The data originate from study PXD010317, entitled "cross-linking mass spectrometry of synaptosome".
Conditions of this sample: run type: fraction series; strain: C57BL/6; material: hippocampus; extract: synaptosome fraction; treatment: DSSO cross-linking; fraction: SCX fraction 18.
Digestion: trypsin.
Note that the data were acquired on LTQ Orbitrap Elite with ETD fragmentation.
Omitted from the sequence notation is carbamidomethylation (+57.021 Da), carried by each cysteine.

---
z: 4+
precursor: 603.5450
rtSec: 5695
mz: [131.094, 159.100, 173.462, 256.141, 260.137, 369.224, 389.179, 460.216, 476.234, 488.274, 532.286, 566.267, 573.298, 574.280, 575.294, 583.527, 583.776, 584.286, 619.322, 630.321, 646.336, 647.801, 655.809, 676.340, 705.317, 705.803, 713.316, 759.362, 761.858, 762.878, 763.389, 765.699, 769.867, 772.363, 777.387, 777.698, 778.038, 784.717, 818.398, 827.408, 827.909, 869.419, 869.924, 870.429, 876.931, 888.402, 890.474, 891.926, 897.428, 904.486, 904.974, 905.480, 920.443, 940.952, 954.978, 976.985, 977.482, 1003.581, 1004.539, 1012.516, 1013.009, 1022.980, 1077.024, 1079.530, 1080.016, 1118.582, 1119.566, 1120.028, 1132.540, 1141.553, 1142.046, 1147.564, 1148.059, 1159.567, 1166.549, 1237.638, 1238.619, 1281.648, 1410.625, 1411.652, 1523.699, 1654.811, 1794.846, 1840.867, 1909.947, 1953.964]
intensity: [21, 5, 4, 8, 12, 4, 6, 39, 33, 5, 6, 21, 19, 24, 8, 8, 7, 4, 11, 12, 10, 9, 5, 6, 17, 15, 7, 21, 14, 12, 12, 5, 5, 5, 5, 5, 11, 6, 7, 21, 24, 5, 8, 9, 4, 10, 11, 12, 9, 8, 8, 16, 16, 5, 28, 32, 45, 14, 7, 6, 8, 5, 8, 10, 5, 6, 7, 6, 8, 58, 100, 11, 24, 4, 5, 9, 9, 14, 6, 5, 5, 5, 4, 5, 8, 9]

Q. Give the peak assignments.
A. 476.234 (y(4)) | 131.094 (z(1) +K) | 260.137 (z(2) +E) | 389.179 (z(3) +E) | 460.216 (z(4) +A) | 573.298 (z(5) +I) | 630.321 (z(6) +G) | 759.362 (z(7) +E) | 888.402 (z(8) +E) | 566.267 (z(10)(2+) +KD) | 647.801 (z(11)(2+) +Y) | 705.317 (z(12)(2+) +D) | 761.858 (z(13)(2+) +L) | 818.398 (z(14)(2+) +L) | 897.428 (z(16)(2+) +GT) | 940.952 (z(17)(2+) +S) | 1147.564 (z(20)(2+) +HIY) | 256.141 (c(2) +TH) | 369.224 (c(3) +I) | 532.286 (c(4) +Y) | 619.322 (c(5) +S) | 676.340 (c(6) +G) | 777.387 (c(7) +T) | 890.474 (c(8) +L) | 1118.582 (c(10) +LD) | 1281.648 (c(11) +Y) | 762.878 (c(13)(2+) +KD) | 827.408 (c(14)(2+) +E) | 891.926 (c(15)(2+) +E) | 920.443 (c(16)(2+) +G) | 976.985 (c(17)(2+) +I) | 1012.516 (c(18)(2+) +A) | 1077.024 (c(19)(2+) +E) | 1141.553 (c(20)(2+) +E) | 1132.540 (z(10)+H) | 1410.625 (z(12)+H) | 827.909 (c(14)(2+)+i) | 977.482 (c(17)(2+)+i) | 1013.009 (c(18)(2+)+i) | 1142.046 (c(20)(2+)+i) | 1148.059 (z(20)(2+)+i)

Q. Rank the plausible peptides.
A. THIYSGTLLDYKDEEGIAEEK, 0.99

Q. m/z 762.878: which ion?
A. The ion c(13)(2+) accounts for m/z 762.878: the first 13 residues (THIYSGTLLDYKD), charge 2+.

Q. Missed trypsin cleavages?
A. Yes, 1: after K12.

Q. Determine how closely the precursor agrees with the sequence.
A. We calculate m/z 603.5458, so the error is -1.3 ppm.